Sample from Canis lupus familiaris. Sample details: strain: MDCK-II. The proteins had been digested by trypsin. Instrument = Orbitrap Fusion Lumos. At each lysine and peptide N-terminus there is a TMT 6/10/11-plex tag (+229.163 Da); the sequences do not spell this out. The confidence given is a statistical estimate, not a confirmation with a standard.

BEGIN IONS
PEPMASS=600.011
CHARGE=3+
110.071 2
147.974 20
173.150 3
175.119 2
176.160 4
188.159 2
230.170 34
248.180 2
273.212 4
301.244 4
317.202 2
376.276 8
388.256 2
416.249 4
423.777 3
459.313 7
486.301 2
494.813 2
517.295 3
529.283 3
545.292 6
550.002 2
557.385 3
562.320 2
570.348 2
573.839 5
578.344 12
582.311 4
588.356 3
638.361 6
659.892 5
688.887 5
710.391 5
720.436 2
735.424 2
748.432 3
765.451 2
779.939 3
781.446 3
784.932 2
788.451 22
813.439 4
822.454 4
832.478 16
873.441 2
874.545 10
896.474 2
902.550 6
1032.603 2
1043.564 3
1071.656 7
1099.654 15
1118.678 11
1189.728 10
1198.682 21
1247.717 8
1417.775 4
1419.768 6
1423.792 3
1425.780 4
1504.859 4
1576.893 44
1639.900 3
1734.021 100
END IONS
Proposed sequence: WEKPFEM(+15.99)K [fairly high]
PTMs: oxidation on M7
Elemental formula: C76[13C]12H135N14[15N]3O20S
Share of listed intensity explained: 23%
Cleavages seen: 6 of 7
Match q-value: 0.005
From protein: Alpha-1-antiproteinase (SERPINA1, P34955)
Protein's organism: Bos taurus
Precursor neutral mass: 1797.011 Da
Order not shown by the fragments: P4-F5
Marked peaks: 376.276 is y1 +K | 896.474 is y5 | 416.249 is b1 +W | 545.292 is b2 +E | 902.550 is b3 +K | 573.839 is b5++ +PF | 638.361 is b6++ +E | 459.313 is y2-CH4SO | 588.356 is y3-CH4SO | 735.424 is y4-CH4SO | 832.478 is y5-CH4SO | 1189.728 is y6-CH4SO | 388.256 is a1 | 517.295 is a2 | 230.170 is whole tag